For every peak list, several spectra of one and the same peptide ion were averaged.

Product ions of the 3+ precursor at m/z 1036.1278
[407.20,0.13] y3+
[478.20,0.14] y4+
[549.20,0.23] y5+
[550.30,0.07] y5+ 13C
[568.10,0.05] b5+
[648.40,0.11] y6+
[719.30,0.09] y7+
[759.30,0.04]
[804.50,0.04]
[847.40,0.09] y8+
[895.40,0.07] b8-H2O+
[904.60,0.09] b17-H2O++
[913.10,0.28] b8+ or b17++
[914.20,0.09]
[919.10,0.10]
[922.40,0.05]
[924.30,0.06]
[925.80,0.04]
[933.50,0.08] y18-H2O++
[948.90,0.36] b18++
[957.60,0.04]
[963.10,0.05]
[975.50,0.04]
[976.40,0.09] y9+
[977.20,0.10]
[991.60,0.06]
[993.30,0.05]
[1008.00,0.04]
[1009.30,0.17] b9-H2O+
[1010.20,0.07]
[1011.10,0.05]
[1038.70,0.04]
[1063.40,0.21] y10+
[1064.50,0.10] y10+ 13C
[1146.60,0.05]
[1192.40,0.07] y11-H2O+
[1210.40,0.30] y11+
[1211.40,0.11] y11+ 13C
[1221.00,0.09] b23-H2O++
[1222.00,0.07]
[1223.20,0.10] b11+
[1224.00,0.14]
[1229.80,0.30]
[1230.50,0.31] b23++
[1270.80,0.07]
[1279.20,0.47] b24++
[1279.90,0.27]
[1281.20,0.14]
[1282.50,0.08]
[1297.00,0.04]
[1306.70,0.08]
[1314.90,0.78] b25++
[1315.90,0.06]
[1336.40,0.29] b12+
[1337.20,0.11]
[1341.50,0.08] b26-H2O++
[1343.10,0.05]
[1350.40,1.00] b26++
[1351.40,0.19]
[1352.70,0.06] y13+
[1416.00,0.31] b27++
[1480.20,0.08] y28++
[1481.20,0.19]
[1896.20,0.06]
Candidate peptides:
- M[Oxidation]GTM[Oxidation]DPTFNPVITDDSAAFSEQAVAAMEK, probability 99%
Formula: C131H204N32O49S3
Calculated mass: 3105.3617 Da
Matched intensity: 69%
Bonds covered: 15 of 28
Source protein: Glucose-1-phosphatase (agp, P19926)
Location: 142-170
Organism: Escherichia coli
Order taken from the database: G2-D5, P6-V11, T13-S16, E28-K29

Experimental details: Organism: Escherichia coli. Fragmentation: CID. Fragment tolerance: 0.5 m/z.